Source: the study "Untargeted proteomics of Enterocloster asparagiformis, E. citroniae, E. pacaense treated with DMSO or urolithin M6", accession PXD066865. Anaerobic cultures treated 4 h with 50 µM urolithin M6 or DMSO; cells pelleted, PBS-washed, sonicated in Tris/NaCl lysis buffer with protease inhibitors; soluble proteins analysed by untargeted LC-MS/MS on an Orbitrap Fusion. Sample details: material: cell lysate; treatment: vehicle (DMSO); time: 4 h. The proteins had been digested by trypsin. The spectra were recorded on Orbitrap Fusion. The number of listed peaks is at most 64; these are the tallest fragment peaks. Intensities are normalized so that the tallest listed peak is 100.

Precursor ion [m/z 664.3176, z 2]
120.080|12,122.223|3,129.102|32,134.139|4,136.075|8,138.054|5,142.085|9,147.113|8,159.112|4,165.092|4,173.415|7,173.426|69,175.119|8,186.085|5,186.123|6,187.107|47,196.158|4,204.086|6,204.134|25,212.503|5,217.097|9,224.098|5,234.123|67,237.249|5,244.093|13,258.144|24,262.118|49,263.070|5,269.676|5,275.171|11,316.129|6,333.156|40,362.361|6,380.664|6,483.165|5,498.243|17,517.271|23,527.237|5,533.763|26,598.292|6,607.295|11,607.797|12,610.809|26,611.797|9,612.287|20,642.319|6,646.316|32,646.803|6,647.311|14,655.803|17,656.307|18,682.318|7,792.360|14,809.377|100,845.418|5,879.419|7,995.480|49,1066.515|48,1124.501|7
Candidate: NFAK(+58.01)YEGNAAGK
Confidence: 0.75
Identified fragments:
120.080|12 <imm(F)>,122.223|3 <?>,129.102|32 <y_1-H2O>,134.139|4 <?>,136.075|8 <imm(Y)>,138.054|5 <?>,142.085|9 <?>,147.113|8 <y_1>,159.112|4 <?>,165.092|4 <?>,173.415|7 <?>,173.426|69 <?>,175.119|8 <?>,186.085|5 <internal NA>,186.123|6 <y_2-H2O>,187.107|47 <y_2-NH3>,196.158|4 <?>,204.086|6 <?>,204.134|25 <y_2>,212.503|5 <?>,217.097|9 <?>,224.098|5 <?>,234.123|67 <a_2>,237.249|5 <?>,244.093|13 <?>,258.144|24 <y_3-NH3>,262.118|49 <b_2>,263.070|5 <?>,269.676|5 <?>,275.171|11 <y_3>,316.129|6 <b_3-NH3>,333.156|40 <b_3>,362.361|6 <?>,380.664|6 <?>,483.165|5 <?>,498.243|17 <y_9++>,517.271|23 <y_6>,527.237|5 <b_9++>,533.763|26 <y_10++>,598.292|6 <y_11-H2O++>,607.295|11 <y_11++>,607.797|12 <y_11++ M+1>,610.809|26 <?>,611.797|9 <?>,612.287|20 <?>,642.319|6 <?>,646.316|32 <y_7>,646.803|6 <?>,647.311|14 <?>,655.803|17 <precursor-NH3++>,656.307|18 <precursor-NH3++ M+1>,682.318|7 <b_5>,792.360|14 <?>,809.377|100 <y_8>,845.418|5 <?>,879.419|7 <?>,995.480|49 <y_9>,1066.515|48 <y_10>,1124.501|7 <b_10>